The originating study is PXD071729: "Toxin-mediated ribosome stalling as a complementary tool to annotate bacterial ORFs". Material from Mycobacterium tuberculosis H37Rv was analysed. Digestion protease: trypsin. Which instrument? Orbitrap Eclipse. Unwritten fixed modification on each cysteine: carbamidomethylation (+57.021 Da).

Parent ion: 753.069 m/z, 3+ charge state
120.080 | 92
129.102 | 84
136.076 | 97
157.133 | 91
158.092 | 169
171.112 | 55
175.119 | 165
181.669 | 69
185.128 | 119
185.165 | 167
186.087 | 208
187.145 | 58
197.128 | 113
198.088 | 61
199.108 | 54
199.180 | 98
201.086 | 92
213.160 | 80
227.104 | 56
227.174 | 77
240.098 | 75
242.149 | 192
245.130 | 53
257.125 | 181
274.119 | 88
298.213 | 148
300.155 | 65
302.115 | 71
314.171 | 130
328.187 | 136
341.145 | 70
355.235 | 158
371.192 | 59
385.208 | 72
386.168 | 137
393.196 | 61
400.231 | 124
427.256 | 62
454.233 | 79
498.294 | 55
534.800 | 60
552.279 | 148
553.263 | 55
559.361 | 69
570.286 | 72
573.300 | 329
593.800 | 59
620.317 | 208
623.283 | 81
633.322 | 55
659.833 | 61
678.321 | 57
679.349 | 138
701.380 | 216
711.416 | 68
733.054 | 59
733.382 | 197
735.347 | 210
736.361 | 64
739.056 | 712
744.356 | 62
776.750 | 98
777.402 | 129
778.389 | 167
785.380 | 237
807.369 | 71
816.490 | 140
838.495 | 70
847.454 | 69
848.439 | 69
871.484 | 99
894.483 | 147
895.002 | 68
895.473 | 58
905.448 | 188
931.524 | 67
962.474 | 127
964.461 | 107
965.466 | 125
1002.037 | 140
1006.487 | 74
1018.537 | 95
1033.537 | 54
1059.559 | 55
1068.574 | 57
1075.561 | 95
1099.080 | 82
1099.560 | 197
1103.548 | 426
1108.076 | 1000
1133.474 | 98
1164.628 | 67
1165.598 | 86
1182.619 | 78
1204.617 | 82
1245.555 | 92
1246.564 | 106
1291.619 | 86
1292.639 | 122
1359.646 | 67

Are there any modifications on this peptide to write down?
No, none to report.

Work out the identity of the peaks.
immonium Y: 136.076
y1-NH3: 158.092
y1: 175.119
b3: 242.149
internal IIA: 298.213
internal IAD: 300.155
b4: 355.235
internal ADLA: 371.192
y3: 400.231
y10^2: 552.279
y11-H2O^2: 593.800
y5: 620.317
y6: 735.347
b9: 838.495
y7: 848.439
y8: 905.448
y9: 1006.487
y10: 1103.548
y11: 1204.617
y12: 1291.619

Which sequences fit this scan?
AAVIIADLAQSTPTGIDGYPQR
Estimated confidence: secure, 99%